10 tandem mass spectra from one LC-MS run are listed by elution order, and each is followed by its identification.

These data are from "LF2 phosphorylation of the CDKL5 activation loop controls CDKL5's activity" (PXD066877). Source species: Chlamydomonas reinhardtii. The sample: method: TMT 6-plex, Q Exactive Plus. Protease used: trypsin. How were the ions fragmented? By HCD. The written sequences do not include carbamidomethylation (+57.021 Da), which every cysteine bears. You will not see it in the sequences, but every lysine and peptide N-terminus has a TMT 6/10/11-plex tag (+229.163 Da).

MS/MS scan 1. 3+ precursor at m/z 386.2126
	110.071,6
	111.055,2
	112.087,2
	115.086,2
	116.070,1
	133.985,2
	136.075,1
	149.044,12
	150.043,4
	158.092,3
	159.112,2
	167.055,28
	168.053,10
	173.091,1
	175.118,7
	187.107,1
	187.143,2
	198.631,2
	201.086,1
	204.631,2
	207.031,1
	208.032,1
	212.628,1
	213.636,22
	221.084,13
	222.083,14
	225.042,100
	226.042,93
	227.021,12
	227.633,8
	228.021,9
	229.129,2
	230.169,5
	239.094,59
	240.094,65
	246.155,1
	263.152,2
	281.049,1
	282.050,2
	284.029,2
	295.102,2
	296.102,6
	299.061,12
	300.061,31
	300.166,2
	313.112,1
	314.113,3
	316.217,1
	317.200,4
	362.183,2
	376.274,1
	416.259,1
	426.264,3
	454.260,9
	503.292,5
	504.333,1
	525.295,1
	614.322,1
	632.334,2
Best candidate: SHAESVAAR
Confidence: fairly confident, 90%
Annotated peaks:
	110.071,6 (H immonium)
	111.055,2 (none)
	112.087,2 (R-NH3 immonium)
	115.086,2 (none)
	116.070,1 (none)
	133.985,2 (none)
	136.075,1 (none)
	149.044,12 (none)
	150.043,4 (none)
	158.092,3 (y1-NH3)
	159.112,2 (none)
	167.055,28 (none)
	168.053,10 (none)
	173.091,1 (none)
	175.118,7 (y1)
	187.107,1 (none)
	187.143,2 (none)
	198.631,2 (none)
	201.086,1 (none)
	204.631,2 (none)
	207.031,1 (none)
	208.032,1 (none)
	212.628,1 (none)
	213.636,22 (none)
	221.084,13 (none)
	222.083,14 (none)
	225.042,100 (none)
	226.042,93 (none)
	227.021,12 (none)
	227.633,8 (b2(2+))
	228.021,9 (none)
	229.129,2 (y2-NH3)
	230.169,5 (cleaved tag)
	239.094,59 (none)
	240.094,65 (none)
	246.155,1 (y2)
	263.152,2 (b3(2+))
	281.049,1 (none)
	282.050,2 (none)
	284.029,2 (none)
	295.102,2 (none)
	296.102,6 (none)
	299.061,12 (none)
	300.061,31 (none)
	300.166,2 (y3-NH3)
	313.112,1 (none)
	314.113,3 (none)
	316.217,1 (none)
	317.200,4 (b1)
	362.183,2 (b5-H2O(2+))
	376.274,1 (none)
	416.259,1 (y4)
	426.264,3 (a2)
	454.260,9 (b2)
	503.292,5 (y5)
	504.333,1 (none)
	525.295,1 (b3)
	614.322,1 (y6-H2O)
	632.334,2 (y6)

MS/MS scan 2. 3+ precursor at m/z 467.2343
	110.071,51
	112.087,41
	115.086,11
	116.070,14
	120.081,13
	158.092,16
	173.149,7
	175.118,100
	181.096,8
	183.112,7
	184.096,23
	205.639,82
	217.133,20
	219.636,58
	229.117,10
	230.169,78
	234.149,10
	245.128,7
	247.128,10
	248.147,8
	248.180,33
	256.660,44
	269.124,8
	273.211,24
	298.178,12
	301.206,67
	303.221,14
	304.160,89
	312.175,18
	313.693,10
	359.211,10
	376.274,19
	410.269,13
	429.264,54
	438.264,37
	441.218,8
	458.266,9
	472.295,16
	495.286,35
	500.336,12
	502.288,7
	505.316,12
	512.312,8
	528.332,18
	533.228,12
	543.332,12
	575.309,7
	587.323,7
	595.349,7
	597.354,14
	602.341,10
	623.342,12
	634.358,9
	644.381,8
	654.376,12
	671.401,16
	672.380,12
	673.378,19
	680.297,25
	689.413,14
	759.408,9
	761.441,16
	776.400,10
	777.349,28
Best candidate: AHGQPFNDER
Confidence: confident, 99%
Annotated peaks:
	110.071,51 (H immonium)
	112.087,41 (R-NH3 immonium)
	115.086,11 (none)
	116.070,14 (none)
	120.081,13 (F immonium)
	158.092,16 (y1-NH3)
	173.149,7 (none)
	175.118,100 (y1)
	181.096,8 (none)
	183.112,7 (none)
	184.096,23 (none)
	205.639,82 (none)
	217.133,20 (int(PF-CO))
	219.636,58 (b2(2+))
	229.117,10 (none)
	230.169,78 (cleaved tag)
	234.149,10 (none)
	245.128,7 (int(PF))
	247.128,10 (none)
	248.147,8 (b3(2+))
	248.180,33 (none)
	256.660,44 (none)
	269.124,8 (none)
	273.211,24 (a1)
	298.178,12 (none)
	301.206,67 (b1)
	303.221,14 (none)
	304.160,89 (y2)
	312.175,18 (b4(2+))
	313.693,10 (none)
	359.211,10 (none)
	376.274,19 (none)
	410.269,13 (a2)
	429.264,54 (none)
	438.264,37 (b2)
	441.218,8 (none)
	458.266,9 (none)
	472.295,16 (none)
	495.286,35 (b3)
	500.336,12 (none)
	502.288,7 (none)
	505.316,12 (none)
	512.312,8 (none)
	528.332,18 (none)
	533.228,12 (y4)
	543.332,12 (none)
	575.309,7 (none)
	587.323,7 (none)
	595.349,7 (a4)
	597.354,14 (none)
	602.341,10 (none)
	623.342,12 (b4)
	634.358,9 (none)
	644.381,8 (none)
	654.376,12 (none)
	671.401,16 (none)
	672.380,12 (none)
	673.378,19 (none)
	680.297,25 (y5)
	689.413,14 (none)
	759.408,9 (none)
	761.441,16 (none)
	776.400,10 (none)
	777.349,28 (y6)

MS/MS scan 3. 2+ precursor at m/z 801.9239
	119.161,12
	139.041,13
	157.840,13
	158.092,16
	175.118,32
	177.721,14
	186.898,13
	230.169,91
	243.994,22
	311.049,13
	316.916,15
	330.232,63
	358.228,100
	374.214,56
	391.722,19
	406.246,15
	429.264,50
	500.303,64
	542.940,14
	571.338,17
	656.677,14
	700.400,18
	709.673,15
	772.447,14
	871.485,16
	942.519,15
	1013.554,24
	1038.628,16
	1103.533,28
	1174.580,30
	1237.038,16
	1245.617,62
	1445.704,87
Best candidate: QAAATQAAASEGAAR
Confidence: confident, 99%
Annotated peaks:
	119.161,12 (none)
	139.041,13 (none)
	157.840,13 (none)
	158.092,16 (y1-NH3)
	175.118,32 (y1)
	177.721,14 (none)
	186.898,13 (none)
	230.169,91 (cleaved tag)
	243.994,22 (none)
	311.049,13 (none)
	316.916,15 (none)
	330.232,63 (a1)
	358.228,100 (b1)
	374.214,56 (y4)
	391.722,19 (none)
	406.246,15 (none)
	429.264,50 (b2)
	500.303,64 (b3)
	542.940,14 (none)
	571.338,17 (b4)
	656.677,14 (none)
	700.400,18 (none)
	709.673,15 (none)
	772.447,14 (none)
	871.485,16 (b7)
	942.519,15 (b8)
	1013.554,24 (b9)
	1038.628,16 (none)
	1103.533,28 (y12)
	1174.580,30 (y13)
	1237.038,16 (none)
	1245.617,62 (y14)
	1445.704,87 (none)

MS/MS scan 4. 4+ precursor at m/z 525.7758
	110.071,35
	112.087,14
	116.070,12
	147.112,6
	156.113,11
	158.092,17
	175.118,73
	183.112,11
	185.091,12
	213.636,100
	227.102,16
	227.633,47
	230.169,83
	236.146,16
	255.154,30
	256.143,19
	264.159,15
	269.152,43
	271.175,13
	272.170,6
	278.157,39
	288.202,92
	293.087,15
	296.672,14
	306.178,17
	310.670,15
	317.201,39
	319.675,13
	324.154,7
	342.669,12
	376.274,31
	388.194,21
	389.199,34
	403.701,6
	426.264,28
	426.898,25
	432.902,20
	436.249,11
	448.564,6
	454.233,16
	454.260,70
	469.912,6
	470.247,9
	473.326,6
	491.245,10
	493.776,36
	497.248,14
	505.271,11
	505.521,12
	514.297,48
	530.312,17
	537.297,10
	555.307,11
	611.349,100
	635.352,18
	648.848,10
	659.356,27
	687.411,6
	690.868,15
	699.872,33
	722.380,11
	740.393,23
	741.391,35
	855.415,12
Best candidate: SHTM[+15.9949]EGKDEPPELR
Confidence: confident, 99%
Annotated peaks:
	110.071,35 (H immonium)
	112.087,14 (R-NH3 immonium)
	116.070,12 (none)
	147.112,6 (none)
	156.113,11 (none)
	158.092,17 (y1-NH3)
	175.118,73 (y1)
	183.112,11 (none)
	185.091,12 (none)
	213.636,100 (none)
	227.102,16 (int(EP))
	227.633,47 (b2(2+))
	230.169,83 (cleaved tag)
	236.146,16 (none)
	255.154,30 (none)
	256.143,19 (none)
	264.159,15 (none)
	269.152,43 (b3-H2O(2+))
	271.175,13 (y2-NH3)
	272.170,6 (none)
	278.157,39 (b3(2+))
	288.202,92 (y2)
	293.087,15 (none)
	296.672,14 (none)
	306.178,17 (y5(2+))
	310.670,15 (none)
	317.201,39 (b1)
	319.675,13 (none)
	324.154,7 (int(EPP))
	342.669,12 (b4-H2O(2+))
	376.274,31 (none)
	388.194,21 (none)
	389.199,34 (none)
	403.701,6 (none)
	426.264,28 (a2)
	426.898,25 (none)
	432.902,20 (none)
	436.249,11 (b2-H2O)
	448.564,6 (none)
	454.233,16 (b8(3+))
	454.260,70 (b2)
	469.912,6 (none)
	470.247,9 (none)
	473.326,6 (none)
	491.245,10 (none)
	493.776,36 (none)
	497.248,14 (b9(3+))
	505.271,11 (none)
	505.521,12 (none)
	514.297,48 (y4)
	530.312,17 (int(GKD))
	537.297,10 (b3-H2O)
	555.307,11 (b3)
	611.349,100 (y5)
	635.352,18 (y9(2+))
	648.848,10 (none)
	659.356,27 (int(EGKD))
	687.411,6 (none)
	690.868,15 (y10-H2O(2+))
	699.872,33 (y10(2+))
	722.380,11 (y6-H2O)
	740.393,23 (y6)
	741.391,35 (none)
	855.415,12 (y7)

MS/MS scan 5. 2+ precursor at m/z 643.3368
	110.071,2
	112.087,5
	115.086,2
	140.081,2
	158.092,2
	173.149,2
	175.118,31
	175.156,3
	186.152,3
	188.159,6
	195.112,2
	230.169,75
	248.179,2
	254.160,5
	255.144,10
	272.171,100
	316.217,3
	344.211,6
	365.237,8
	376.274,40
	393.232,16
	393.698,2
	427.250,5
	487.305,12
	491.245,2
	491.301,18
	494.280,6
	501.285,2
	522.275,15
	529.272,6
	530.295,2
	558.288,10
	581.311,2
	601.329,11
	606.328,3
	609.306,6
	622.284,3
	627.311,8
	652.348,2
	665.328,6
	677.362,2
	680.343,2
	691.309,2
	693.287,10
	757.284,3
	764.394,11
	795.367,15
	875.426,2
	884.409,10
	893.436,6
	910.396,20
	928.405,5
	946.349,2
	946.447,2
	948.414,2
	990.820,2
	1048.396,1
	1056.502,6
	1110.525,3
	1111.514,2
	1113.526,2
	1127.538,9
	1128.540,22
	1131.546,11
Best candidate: YESADDK
Confidence: confident, 99%
Annotated peaks:
	110.071,2 (none)
	112.087,5 (none)
	115.086,2 (none)
	140.081,2 (none)
	158.092,2 (none)
	173.149,2 (none)
	175.118,31 (none)
	175.156,3 (none)
	186.152,3 (none)
	188.159,6 (none)
	195.112,2 (none)
	230.169,75 (cleaved tag)
	248.179,2 (none)
	254.160,5 (none)
	255.144,10 (none)
	272.171,100 (none)
	316.217,3 (none)
	344.211,6 (none)
	365.237,8 (a1)
	376.274,40 (y1)
	393.232,16 (b1)
	393.698,2 (none)
	427.250,5 (none)
	487.305,12 (none)
	491.245,2 (none)
	491.301,18 (y2)
	494.280,6 (a2)
	501.285,2 (none)
	522.275,15 (b2)
	529.272,6 (none)
	530.295,2 (none)
	558.288,10 (none)
	581.311,2 (a3)
	601.329,11 (none)
	606.328,3 (y3)
	609.306,6 (b3)
	622.284,3 (none)
	627.311,8 (none)
	652.348,2 (a4)
	665.328,6 (none)
	677.362,2 (y4)
	680.343,2 (b4)
	691.309,2 (none)
	693.287,10 (none)
	757.284,3 (none)
	764.394,11 (y5)
	795.367,15 (b5)
	875.426,2 (y6-H2O)
	884.409,10 (none)
	893.436,6 (y6)
	910.396,20 (b6)
	928.405,5 (none)
	946.349,2 (none)
	946.447,2 (none)
	948.414,2 (none)
	990.820,2 (none)
	1048.396,1 (none)
	1056.502,6 (none)
	1110.525,3 (none)
	1111.514,2 (none)
	1113.526,2 (none)
	1127.538,9 (none)
	1128.540,22 (none)
	1131.546,11 (none)

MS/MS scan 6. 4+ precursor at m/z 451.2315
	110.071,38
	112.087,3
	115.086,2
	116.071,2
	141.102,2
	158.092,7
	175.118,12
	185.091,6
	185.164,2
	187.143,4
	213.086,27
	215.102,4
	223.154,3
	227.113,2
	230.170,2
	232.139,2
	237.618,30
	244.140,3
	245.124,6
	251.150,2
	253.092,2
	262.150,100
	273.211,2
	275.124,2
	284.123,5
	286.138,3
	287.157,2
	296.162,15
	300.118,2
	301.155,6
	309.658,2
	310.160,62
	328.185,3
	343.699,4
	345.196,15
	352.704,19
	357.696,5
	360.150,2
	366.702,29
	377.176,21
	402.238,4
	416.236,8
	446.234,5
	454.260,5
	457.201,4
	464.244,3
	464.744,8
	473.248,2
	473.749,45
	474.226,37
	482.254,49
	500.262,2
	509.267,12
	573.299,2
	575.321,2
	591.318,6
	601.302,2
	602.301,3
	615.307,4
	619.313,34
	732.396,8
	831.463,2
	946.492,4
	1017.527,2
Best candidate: DHHIVDAPDVPDSR
Confidence: confident, 99%
Annotated peaks:
	110.071,38 (H immonium)
	112.087,3 (R-NH3 immonium)
	115.086,2 (none)
	116.071,2 (none)
	141.102,2 (none)
	158.092,7 (y1-NH3)
	175.118,12 (y1)
	185.091,6 (int(PD-CO))
	185.164,2 (none)
	187.143,4 (none)
	213.086,27 (int(PD))
	215.102,4 (int(VD))
	223.154,3 (int(HI-CO))
	227.113,2 (none)
	230.170,2 (cleaved tag)
	232.139,2 (none)
	237.618,30 (y4(2+))
	244.140,3 (y2-H2O)
	245.124,6 (y2-NH3)
	251.150,2 (int(HI))
	253.092,2 (none)
	262.150,100 (y2)
	273.211,2 (none)
	275.124,2 (int(HH))
	284.123,5 (int(DAP))
	286.138,3 (int(VDA))
	287.157,2 (none)
	296.162,15 (none)
	300.118,2 (int(PDS))
	301.155,6 (b3-H2O(2+))
	309.658,2 (none)
	310.160,62 (b3(2+))
	328.185,3 (int(IVD))
	343.699,4 (none)
	345.196,15 (b1)
	352.704,19 (none)
	357.696,5 (b4-H2O(2+))
	360.150,2 (y3-NH3)
	366.702,29 (b4(2+))
	377.176,21 (y3)
	402.238,4 (none)
	416.236,8 (b5(2+))
	446.234,5 (none)
	454.260,5 (a2)
	457.201,4 (y4-NH3)
	464.244,3 (b2-H2O)
	464.744,8 (b6-H2O(2+))
	473.248,2 (none)
	473.749,45 (b6(2+))
	474.226,37 (y4)
	482.254,49 (b2)
	500.262,2 (b7-H2O(2+))
	509.267,12 (b7(2+))
	573.299,2 (y5)
	575.321,2 (none)
	591.318,6 (a3)
	601.302,2 (b3-H2O)
	602.301,3 (none)
	615.307,4 (b9(2+))
	619.313,34 (b3)
	732.396,8 (b4)
	831.463,2 (b5)
	946.492,4 (b6)
	1017.527,2 (b7)

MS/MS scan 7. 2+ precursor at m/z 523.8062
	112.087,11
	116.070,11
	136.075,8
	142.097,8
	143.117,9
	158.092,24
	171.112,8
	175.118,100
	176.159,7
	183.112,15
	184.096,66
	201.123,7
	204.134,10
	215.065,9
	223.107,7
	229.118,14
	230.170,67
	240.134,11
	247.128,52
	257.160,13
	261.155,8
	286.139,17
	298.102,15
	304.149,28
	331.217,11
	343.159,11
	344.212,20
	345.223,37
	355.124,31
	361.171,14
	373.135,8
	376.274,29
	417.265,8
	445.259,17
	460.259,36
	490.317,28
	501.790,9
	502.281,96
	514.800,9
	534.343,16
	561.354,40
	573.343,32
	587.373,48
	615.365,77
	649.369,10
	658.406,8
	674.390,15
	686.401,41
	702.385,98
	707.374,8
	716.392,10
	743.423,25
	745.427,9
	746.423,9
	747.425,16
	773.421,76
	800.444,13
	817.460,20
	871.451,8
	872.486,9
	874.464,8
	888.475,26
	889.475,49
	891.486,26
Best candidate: TELEAVR
Confidence: confident, 98%
Annotated peaks:
	112.087,11 (R-NH3 immonium)
	116.070,11 (none)
	136.075,8 (none)
	142.097,8 (none)
	143.117,9 (none)
	158.092,24 (y1-NH3)
	171.112,8 (none)
	175.118,100 (y1)
	176.159,7 (none)
	183.112,15 (none)
	184.096,66 (none)
	201.123,7 (none)
	204.134,10 (none)
	215.065,9 (none)
	223.107,7 (none)
	229.118,14 (none)
	230.170,67 (cleaved tag)
	240.134,11 (none)
	247.128,52 (none)
	257.160,13 (y2-NH3)
	261.155,8 (none)
	286.139,17 (none)
	298.102,15 (none)
	304.149,28 (none)
	331.217,11 (b1)
	343.159,11 (none)
	344.212,20 (none)
	345.223,37 (y3)
	355.124,31 (none)
	361.171,14 (none)
	373.135,8 (none)
	376.274,29 (none)
	417.265,8 (none)
	445.259,17 (none)
	460.259,36 (b2)
	490.317,28 (none)
	501.790,9 (none)
	502.281,96 (none)
	514.800,9 (prec-H2O(2+))
	534.343,16 (none)
	561.354,40 (none)
	573.343,32 (b3)
	587.373,48 (none)
	615.365,77 (none)
	649.369,10 (none)
	658.406,8 (none)
	674.390,15 (a4)
	686.401,41 (none)
	702.385,98 (b4)
	707.374,8 (none)
	716.392,10 (y6)
	743.423,25 (none)
	745.427,9 (a5)
	746.423,9 (none)
	747.425,16 (none)
	773.421,76 (b5)
	800.444,13 (none)
	817.460,20 (none)
	871.451,8 (none)
	872.486,9 (b6)
	874.464,8 (none)
	888.475,26 (none)
	889.475,49 (none)
	891.486,26 (none)

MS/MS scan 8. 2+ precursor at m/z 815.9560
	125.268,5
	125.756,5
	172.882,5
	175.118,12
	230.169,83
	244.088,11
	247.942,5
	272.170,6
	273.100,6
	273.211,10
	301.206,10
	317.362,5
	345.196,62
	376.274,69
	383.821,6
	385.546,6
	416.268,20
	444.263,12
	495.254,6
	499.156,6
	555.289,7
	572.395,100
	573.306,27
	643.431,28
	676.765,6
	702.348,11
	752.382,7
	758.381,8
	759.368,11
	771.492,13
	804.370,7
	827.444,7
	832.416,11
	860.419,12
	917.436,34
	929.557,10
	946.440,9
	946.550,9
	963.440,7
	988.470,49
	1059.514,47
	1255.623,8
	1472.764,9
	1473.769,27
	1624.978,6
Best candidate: DVEEGTGAAPVK
Confidence: confident, 99%
Annotated peaks:
	125.268,5 (none)
	125.756,5 (none)
	172.882,5 (none)
	175.118,12 (none)
	230.169,83 (cleaved tag)
	244.088,11 (none)
	247.942,5 (none)
	272.170,6 (none)
	273.100,6 (none)
	273.211,10 (none)
	301.206,10 (none)
	317.362,5 (none)
	345.196,62 (b1)
	376.274,69 (y1)
	383.821,6 (none)
	385.546,6 (none)
	416.268,20 (a2)
	444.263,12 (b2)
	495.254,6 (none)
	499.156,6 (none)
	555.289,7 (none)
	572.395,100 (y3)
	573.306,27 (b3)
	643.431,28 (y4)
	676.765,6 (none)
	702.348,11 (b4)
	752.382,7 (none)
	758.381,8 (none)
	759.368,11 (b5)
	771.492,13 (y6)
	804.370,7 (none)
	827.444,7 (none)
	832.416,11 (a6)
	860.419,12 (b6)
	917.436,34 (b7)
	929.557,10 (y8)
	946.440,9 (none)
	946.550,9 (none)
	963.440,7 (none)
	988.470,49 (b8)
	1059.514,47 (b9)
	1255.623,8 (b11)
	1472.764,9 (none)
	1473.769,27 (none)
	1624.978,6 (none)

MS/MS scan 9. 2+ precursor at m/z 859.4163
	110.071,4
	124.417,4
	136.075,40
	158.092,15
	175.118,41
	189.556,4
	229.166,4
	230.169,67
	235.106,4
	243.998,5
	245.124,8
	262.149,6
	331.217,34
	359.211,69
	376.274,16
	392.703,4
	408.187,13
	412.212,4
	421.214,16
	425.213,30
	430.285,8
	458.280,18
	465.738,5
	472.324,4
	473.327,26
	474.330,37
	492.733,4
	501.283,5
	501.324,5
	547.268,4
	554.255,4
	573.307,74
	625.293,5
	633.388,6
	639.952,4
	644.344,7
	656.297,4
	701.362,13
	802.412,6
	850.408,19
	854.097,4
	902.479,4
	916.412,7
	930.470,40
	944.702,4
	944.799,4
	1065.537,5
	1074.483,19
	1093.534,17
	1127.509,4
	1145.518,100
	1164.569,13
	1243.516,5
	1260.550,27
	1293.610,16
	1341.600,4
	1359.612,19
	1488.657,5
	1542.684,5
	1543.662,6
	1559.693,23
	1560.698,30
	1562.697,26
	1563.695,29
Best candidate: EVDAGTGAYAEYSR
Confidence: confident, 99%
Annotated peaks:
	110.071,4 (none)
	124.417,4 (none)
	136.075,40 (Y immonium)
	158.092,15 (y1-NH3)
	175.118,41 (y1)
	189.556,4 (none)
	229.166,4 (none)
	230.169,67 (cleaved tag)
	235.106,4 (int(AY))
	243.998,5 (none)
	245.124,8 (y2-NH3)
	262.149,6 (y2)
	331.217,34 (a1)
	359.211,69 (b1)
	376.274,16 (none)
	392.703,4 (none)
	408.187,13 (y3-NH3)
	412.212,4 (none)
	421.214,16 (none)
	425.213,30 (y3)
	430.285,8 (a2)
	458.280,18 (b2)
	465.738,5 (none)
	472.324,4 (none)
	473.327,26 (none)
	474.330,37 (none)
	492.733,4 (none)
	501.283,5 (none)
	501.324,5 (none)
	547.268,4 (none)
	554.255,4 (y4)
	573.307,74 (b3)
	625.293,5 (y5)
	633.388,6 (none)
	639.952,4 (none)
	644.344,7 (b4)
	656.297,4 (none)
	701.362,13 (b5)
	802.412,6 (b6)
	850.408,19 (prec-H2O(2+))
	854.097,4 (none)
	902.479,4 (a8)
	916.412,7 (y8)
	930.470,40 (b8)
	944.702,4 (none)
	944.799,4 (none)
	1065.537,5 (a9)
	1074.483,19 (y10)
	1093.534,17 (b9)
	1127.509,4 (y11-H2O)
	1145.518,100 (y11)
	1164.569,13 (b10)
	1243.516,5 (y12-NH3)
	1260.550,27 (y12)
	1293.610,16 (b11)
	1341.600,4 (y13-H2O)
	1359.612,19 (y13)
	1488.657,5 (none)
	1542.684,5 (none)
	1543.662,6 (none)
	1559.693,23 (none)
	1560.698,30 (none)
	1562.697,26 (none)
	1563.695,29 (none)

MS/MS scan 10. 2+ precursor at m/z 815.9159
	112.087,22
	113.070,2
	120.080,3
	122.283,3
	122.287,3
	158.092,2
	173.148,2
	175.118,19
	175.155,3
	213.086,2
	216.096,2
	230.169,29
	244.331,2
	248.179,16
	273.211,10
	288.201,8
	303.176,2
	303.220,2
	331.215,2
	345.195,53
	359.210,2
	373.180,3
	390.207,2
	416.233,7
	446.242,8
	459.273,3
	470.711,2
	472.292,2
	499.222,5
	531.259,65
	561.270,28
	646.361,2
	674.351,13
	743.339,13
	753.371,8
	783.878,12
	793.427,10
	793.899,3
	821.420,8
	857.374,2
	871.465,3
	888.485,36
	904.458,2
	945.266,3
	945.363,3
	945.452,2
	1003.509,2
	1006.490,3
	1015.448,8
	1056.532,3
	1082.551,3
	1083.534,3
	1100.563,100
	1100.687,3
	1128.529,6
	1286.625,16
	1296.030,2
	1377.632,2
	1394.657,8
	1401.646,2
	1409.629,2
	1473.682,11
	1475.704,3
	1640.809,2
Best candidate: DADPDNTGLLSQR
Confidence: confident, 99%
Annotated peaks:
	112.087,22 (R-NH3 immonium)
	113.070,2 (none)
	120.080,3 (none)
	122.283,3 (none)
	122.287,3 (none)
	158.092,2 (y1-NH3)
	173.148,2 (none)
	175.118,19 (y1)
	175.155,3 (none)
	213.086,2 (int(DP))
	216.096,2 (int(NT))
	230.169,29 (cleaved tag)
	244.331,2 (none)
	248.179,16 (none)
	273.211,10 (none)
	288.201,8 (none)
	303.176,2 (y2)
	303.220,2 (none)
	331.215,2 (none)
	345.195,53 (b1)
	359.210,2 (none)
	373.180,3 (y3-NH3)
	390.207,2 (y3)
	416.233,7 (b2)
	446.242,8 (none)
	459.273,3 (none)
	470.711,2 (none)
	472.292,2 (none)
	499.222,5 (none)
	531.259,65 (b3)
	561.270,28 (none)
	646.361,2 (none)
	674.351,13 (none)
	743.339,13 (b5)
	753.371,8 (none)
	783.878,12 (none)
	793.427,10 (none)
	793.899,3 (none)
	821.420,8 (none)
	857.374,2 (b6)
	871.465,3 (y8-NH3)
	888.485,36 (y8)
	904.458,2 (none)
	945.266,3 (none)
	945.363,3 (none)
	945.452,2 (none)
	1003.509,2 (y9)
	1006.490,3 (none)
	1015.448,8 (b8)
	1056.532,3 (none)
	1082.551,3 (y10-H2O)
	1083.534,3 (y10-NH3)
	1100.563,100 (y10)
	1100.687,3 (none)
	1128.529,6 (b9)
	1286.625,16 (y12)
	1296.030,2 (none)
	1377.632,2 (none)
	1394.657,8 (none)
	1401.646,2 (none)
	1409.629,2 (none)
	1473.682,11 (none)
	1475.704,3 (none)
	1640.809,2 (none)